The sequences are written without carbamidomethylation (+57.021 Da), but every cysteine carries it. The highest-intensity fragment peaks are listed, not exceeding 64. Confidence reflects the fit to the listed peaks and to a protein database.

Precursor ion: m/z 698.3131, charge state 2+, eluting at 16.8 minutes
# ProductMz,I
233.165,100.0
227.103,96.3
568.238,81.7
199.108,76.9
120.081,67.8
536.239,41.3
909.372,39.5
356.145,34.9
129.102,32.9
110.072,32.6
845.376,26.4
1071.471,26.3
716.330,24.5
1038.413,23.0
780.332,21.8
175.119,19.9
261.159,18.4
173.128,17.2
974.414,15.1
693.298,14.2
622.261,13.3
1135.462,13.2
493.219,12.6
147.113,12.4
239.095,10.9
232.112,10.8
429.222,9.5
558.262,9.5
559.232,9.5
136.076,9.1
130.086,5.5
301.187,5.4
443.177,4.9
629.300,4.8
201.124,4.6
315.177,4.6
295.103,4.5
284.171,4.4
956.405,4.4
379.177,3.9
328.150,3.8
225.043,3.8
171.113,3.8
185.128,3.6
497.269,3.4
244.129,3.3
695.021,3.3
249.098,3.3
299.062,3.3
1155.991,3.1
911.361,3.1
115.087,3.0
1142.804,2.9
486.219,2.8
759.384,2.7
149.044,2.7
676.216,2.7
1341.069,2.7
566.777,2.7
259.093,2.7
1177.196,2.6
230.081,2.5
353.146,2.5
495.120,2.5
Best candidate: FIPEESAENGM[+15.9949]R
Conf.: very strong
Chemical formula: C58H90N16O22S; Cleavages seen: 9 of 11; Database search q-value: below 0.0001
Interpreted peaks: 120.081 imm(F) | 175.119 y1 | 199.108 int. PE-CO | 227.103 int. PE | 233.165 a2 | 259.093 int. EE | 261.159 b2 | 315.177 y3-CH4SO | 356.145 int. PEE | 379.177 y3 | 429.222 y4-CH4SO | 443.177 int. PEES | 493.219 y4 | 536.239 y10-CH4SO++ | 558.262 y5-CH4SO | 559.232 y10-H2O++ | 568.238 y10++ | 622.261 y5 | 629.300 y6-CH4SO | 693.298 y6 | 716.330 y7-CH4SO | 780.332 y7 | 845.376 y8-CH4SO | 909.372 y8 | 974.414 y9-CH4SO | 1038.413 y9 | 1071.471 y10-CH4SO | 1135.462 y10

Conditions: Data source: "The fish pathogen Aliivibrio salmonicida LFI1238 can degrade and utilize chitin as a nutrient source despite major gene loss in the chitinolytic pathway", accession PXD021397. The biological material was derived from Aliivibrio salmonicida LFI1238. Recorded for this sample: strain: LFI1238; medium: minimal medium with 1% beta-chitin as sole carbon source; time: mid-exponential phase. For digestion, trypsin was used. Note that the data were acquired on Q Exactive with HCD fragmentation.